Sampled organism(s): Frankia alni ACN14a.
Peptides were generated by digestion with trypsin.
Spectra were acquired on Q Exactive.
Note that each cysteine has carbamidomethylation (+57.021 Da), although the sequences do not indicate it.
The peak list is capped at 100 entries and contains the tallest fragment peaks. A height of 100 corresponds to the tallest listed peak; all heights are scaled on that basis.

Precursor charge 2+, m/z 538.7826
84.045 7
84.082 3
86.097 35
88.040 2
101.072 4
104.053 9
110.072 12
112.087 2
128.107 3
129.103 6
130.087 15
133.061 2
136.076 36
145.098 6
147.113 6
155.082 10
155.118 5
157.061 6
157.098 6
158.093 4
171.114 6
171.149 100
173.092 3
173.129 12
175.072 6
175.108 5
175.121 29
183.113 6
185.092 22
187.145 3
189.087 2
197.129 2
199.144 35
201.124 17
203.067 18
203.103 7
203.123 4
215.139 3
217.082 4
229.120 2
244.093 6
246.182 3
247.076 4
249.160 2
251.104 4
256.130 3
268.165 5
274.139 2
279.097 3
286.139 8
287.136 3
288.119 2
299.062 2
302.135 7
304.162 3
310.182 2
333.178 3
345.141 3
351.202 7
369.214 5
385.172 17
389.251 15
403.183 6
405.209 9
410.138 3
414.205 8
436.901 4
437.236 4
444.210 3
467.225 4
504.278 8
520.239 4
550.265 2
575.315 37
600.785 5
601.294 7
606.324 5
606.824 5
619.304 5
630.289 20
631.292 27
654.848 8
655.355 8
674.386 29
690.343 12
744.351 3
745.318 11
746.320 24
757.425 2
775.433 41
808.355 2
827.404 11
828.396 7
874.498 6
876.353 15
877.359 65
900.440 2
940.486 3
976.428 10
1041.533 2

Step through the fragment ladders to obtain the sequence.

A precursor at m/z 538.7826 with charge 2+ means a neutral mass of 1075.551 Da.

y ions, from the C-terminus, starting at water plus a proton (19.018):
y1 175.121: +156.103 = R
y3 389.251: +214.130 = a gap that could be L/I + T
y4 504.278: +115.027 = D
y5 575.315: +71.037 = A
y6 674.386: +99.071 = V
y7 775.433: +101.047 = T
y8 874.498: +99.065 = V
Gap between the last y ion and the whole peptide (MH+): 202.06 = a gap that could be A + M, or D + S

Series: b; read from: N-terminus; start: a proton (1.007):
b2 203.067: +202.060 = a gap that could be A + M, or D + S
b3 302.135: +99.068 = V
b4 403.183: +101.048 = T

These singly charged ions give only part of the sequence: <gap 202.060>VTVAD<gap 214.130>R.

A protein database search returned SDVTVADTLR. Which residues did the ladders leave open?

SD weighs 202.059, for the gap of 202.060.
TL weighs 214.132, for the gap of 214.130.
Total: 1075.551 Da calculated, 1075.551 Da from the precursor.

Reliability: confident
Explained peaks: 175.12 = y1, 389.25 = y3, 504.28 = y4, 575.32 = y5, 674.39 = y6, 775.43 = y7, 874.50 = y8, 203.07 = b2, 302.14 = b3, 403.18 = b4, 158.09 = y1-NH3, 757.43 = y7-H2O, 385.17 = b4-H2O, 175.07 = a2, 274.14 = a3, 286.14 = int(VAD), 288.12 = int(ADT), 86.10 = imm(L/I), 88.04 = imm(D), 112.09 = imm(R-NH3)
Further peaks fit a co-eluting peptide: TTTPGLTIHAVDTER (3+), giving 203.10 = b2, 304.16 = y2, 405.21 = y3, 520.24 = y4, 619.30 = y5, 690.34 = y6, 827.40 = y7, 940.49 = y8, 1041.53 = y9